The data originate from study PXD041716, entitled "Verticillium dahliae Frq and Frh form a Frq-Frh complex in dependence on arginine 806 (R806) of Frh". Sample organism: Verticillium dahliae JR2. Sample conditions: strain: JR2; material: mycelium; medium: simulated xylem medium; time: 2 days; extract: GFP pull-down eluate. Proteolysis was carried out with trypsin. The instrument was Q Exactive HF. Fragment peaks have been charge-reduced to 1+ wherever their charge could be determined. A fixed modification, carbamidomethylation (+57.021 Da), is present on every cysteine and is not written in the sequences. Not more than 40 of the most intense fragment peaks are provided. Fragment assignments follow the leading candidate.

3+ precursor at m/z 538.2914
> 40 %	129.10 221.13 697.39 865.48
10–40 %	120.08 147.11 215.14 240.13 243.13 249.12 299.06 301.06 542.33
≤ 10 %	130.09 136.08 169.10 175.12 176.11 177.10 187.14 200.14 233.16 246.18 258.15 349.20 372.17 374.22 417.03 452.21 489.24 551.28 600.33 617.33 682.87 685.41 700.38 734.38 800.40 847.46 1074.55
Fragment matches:
120.08,imm(F)
129.10,y1-18
130.09,y1-17
147.11,y1
169.10,int. PA
215.14,int. IE-28
221.13,a2
240.13,int. EK-18
243.13,int. IE
246.18,y2
249.12,b2
258.15,int. EK
349.20,y6(2+)
372.17,int. IEE
452.21,int. PPQE
551.28,int. PPQEV
600.33,y5
617.33,y11-18(2+)
682.87,y12(2+)
697.39,y6
847.46,y8-18
865.48,y8
What it could be:
- TFIEEKPAPPQEVK (highly likely)
Elemental formula: C74H117N17O23; Theoretical neutral mass: 1611.8508 Da; Precursor mass error: +1.0 ppm; Share of listed intensity explained: 82%; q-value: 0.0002; From protein: Dipeptidyl-peptidase V (BJF96_g4784, A0AA44WI69); Residues: 284-297; Measured neutral mass: 1611.852 Da